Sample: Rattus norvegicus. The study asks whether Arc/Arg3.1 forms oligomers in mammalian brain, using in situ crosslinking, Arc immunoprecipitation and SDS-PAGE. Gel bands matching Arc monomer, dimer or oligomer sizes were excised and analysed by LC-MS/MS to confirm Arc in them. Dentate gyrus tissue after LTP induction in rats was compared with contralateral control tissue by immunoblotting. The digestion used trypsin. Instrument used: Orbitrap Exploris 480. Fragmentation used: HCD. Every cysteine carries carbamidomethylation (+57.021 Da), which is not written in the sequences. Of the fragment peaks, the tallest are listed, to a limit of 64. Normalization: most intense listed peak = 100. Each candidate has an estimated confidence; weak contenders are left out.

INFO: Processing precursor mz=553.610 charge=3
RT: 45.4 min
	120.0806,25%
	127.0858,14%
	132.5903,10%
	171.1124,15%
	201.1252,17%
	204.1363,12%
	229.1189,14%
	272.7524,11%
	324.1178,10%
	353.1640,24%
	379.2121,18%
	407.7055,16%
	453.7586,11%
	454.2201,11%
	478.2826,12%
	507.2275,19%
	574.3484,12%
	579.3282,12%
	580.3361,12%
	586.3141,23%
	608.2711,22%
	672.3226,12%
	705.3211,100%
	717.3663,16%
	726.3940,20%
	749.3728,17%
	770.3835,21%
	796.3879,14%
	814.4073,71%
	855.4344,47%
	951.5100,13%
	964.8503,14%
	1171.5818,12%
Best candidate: LHQVTFEVPTCE[Methyl]GK
Est. probability: 0.90
Other candidates: none in contention
Formula: C73H115N19O23S
Bond coverage: 9 of 13
From protein: Synaptoporin (Synpr, P22831)
Neutral mass: 1657.808 Da
Order not shown by the fragments: L1-Q3, C11-E12, G13-K14
Marked peaks: {"204.1363": "y_2 +GK", "507.2275": "y_4 +CE[Methyl]", "608.2711": "y_5 +T", "705.3211": "y_6 +P", "353.1640": "y_6^2+", "379.2121": "b_3 +LHQ", "478.2826": "b_4 +V", "579.3282": "b_5 +T", "726.3940": "b_6 +F", "855.4344": "b_7 +E", "201.1252": "internal VT", "229.1189": "internal EV", "120.0806": "imm F"}